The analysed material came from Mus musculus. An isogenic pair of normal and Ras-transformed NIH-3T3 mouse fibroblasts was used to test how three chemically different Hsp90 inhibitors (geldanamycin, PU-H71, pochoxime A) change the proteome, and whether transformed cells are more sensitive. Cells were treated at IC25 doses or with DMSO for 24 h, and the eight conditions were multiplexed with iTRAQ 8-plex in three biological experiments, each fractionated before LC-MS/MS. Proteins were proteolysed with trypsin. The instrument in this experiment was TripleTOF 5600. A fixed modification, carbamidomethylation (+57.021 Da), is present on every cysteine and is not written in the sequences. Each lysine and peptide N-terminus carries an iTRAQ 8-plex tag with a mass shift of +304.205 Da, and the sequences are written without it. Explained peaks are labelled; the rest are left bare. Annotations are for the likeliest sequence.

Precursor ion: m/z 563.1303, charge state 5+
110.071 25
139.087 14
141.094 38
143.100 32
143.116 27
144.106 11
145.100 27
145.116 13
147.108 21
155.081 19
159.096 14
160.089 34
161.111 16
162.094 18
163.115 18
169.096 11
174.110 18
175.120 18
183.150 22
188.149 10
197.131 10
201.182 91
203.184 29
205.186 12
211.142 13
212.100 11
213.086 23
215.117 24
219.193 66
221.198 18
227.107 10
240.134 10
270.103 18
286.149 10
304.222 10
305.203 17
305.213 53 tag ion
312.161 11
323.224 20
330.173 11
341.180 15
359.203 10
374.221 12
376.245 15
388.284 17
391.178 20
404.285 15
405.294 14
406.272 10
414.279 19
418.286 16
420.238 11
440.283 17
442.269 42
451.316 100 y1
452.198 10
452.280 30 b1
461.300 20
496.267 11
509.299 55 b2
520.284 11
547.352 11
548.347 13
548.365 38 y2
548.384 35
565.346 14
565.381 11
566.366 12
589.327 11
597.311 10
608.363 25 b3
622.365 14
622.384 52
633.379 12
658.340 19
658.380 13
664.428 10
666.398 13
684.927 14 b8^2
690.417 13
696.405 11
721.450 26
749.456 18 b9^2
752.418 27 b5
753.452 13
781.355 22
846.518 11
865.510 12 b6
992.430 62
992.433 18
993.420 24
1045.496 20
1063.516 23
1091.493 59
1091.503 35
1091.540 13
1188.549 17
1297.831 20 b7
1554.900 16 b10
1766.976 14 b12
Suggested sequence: FGVSGIKAEGPDVAVDLPK [0.99]
Modifications: only the fixed ones
Theoretical neutral mass: 2810.6310 Da
Mass error: -5.6 ppm
Share of listed intensity explained: 20%
Backbone bonds with an ion: 12 of 18
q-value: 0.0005
Protein: AHNAK nucleoprotein (Ahnak, E9Q616)
Location: 3210-3228
Organism: Mus musculus
Measured neutral mass: 2810.615 Da
Stretches of unproven order: S4-G5, P11-D12, V13-L17